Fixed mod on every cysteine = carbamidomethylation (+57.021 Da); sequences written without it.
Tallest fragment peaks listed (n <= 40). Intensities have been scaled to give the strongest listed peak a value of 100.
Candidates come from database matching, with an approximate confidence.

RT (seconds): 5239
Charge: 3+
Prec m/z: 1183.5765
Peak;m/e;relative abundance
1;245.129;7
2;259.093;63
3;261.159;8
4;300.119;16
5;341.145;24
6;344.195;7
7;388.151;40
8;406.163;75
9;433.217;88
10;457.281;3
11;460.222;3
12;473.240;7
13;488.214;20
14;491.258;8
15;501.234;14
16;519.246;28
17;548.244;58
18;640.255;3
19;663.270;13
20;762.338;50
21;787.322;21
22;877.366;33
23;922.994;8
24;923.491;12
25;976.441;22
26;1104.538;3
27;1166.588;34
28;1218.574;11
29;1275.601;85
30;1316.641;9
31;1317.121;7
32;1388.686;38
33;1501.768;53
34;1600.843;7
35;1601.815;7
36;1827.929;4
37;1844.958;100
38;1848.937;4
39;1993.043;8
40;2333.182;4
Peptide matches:
#1 EEFLIQASPSDPENFPFVLIGNKVDVDDGNSR (0.99)
Elemental formula: C157H238N40O54
Precursor error: -0.9 ppm
Intensity explained: 92%
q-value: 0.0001
Protein: Ras-related protein RABG3f (RABG3F, Q9LS94)
Protein positions: 104-135
Taxon: Arabidopsis thaliana
Measured neutral mass: 3547.708 Da
Fragment assignments:
m/z 245.129: y2-NH3+
m/z 259.093: b2+
m/z 261.159: FL internal
m/z 300.119: PSD internal
m/z 341.145: PEN internal
m/z 344.195: PFV internal
m/z 388.151: b3-H2O+
m/z 406.163: b3+
m/z 433.217: y4+
m/z 457.281: PFVL internal
m/z 488.214: PENF internal
m/z 501.234: b4-H2O+
m/z 519.246: b4+
m/z 548.244: y5+
m/z 663.270: y6+
m/z 762.338: y7+
m/z 877.366: y8+
m/z 922.994: y17++
m/z 923.491: y17++ M+1
m/z 976.441: y9+
m/z 1104.538: y10+
m/z 1166.588: y21++
m/z 1218.574: y11+
m/z 1275.601: y12+
m/z 1388.686: y13+
m/z 1501.768: y14+
m/z 1600.843: y15+
m/z 1827.929: y17-NH3+
m/z 1844.958: y17+

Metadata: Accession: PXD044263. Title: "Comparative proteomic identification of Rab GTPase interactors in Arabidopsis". The sample is from Arabidopsis thaliana. The sample: strain: Col-0; material: roots; treatment: naphthyl acetic acid; dose: 5 µM; time: 3 days after treatment (17 days growth); medium: 0.3x Murashige and Skoog, 1% sucrose, liquid; extract: anti-GFP co-immunoprecipitation of crosslinked microsomes. Protein digestion was performed with trypsin. Analysis was carried out on Q Exactive.